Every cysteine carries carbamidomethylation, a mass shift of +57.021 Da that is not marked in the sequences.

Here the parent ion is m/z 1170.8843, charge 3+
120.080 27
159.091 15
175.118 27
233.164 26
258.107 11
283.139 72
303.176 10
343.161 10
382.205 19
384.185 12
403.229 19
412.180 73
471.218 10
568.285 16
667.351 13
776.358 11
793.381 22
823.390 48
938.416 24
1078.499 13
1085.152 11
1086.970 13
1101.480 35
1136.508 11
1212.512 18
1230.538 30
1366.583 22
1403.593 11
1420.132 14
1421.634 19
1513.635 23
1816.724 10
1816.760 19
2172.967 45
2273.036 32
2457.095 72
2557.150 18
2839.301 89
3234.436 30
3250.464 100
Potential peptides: {"IFPGQEPANVWVGWITSDFHQYDTGFDLDR": "fairly high"}
Mods: none; Molecular formula: C163H224N40O48; Organism: Mus musculus; Neutral mass: 3509.631 Da; Residues whose order the peaks leave open: I1-F2, P3-E6, P7-N9, V10-W11, G13-I15, T16-D18, H20-Q21, T24-D27, L28-D29
Annotated peaks:
imm(F)	120.080
imm(W)	159.091
y1+	175.118
a2+	233.164
QE internal	258.107
PGQ internal	283.139
PANV internal	382.205
y3+	403.229
PGQE internal	412.180
PANVW internal	568.285
PANVWV internal	667.351
y7+	823.390
y8+	938.416
y18++	1086.970
y9+	1101.480
y19++	1136.508
y10-NH3+	1212.512
y11+	1366.583
y24++	1420.132
y12+	1513.635
y15+	1816.760
y18+	2172.967
y21+	2557.150
y24+	2839.301
y28+	3250.464

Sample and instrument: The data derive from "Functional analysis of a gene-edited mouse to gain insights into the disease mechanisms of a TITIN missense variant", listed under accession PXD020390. Organism: Mus musculus. Experimental condition: material: heart. Protease for the digest: trypsin. The instrument used was Q Exactive.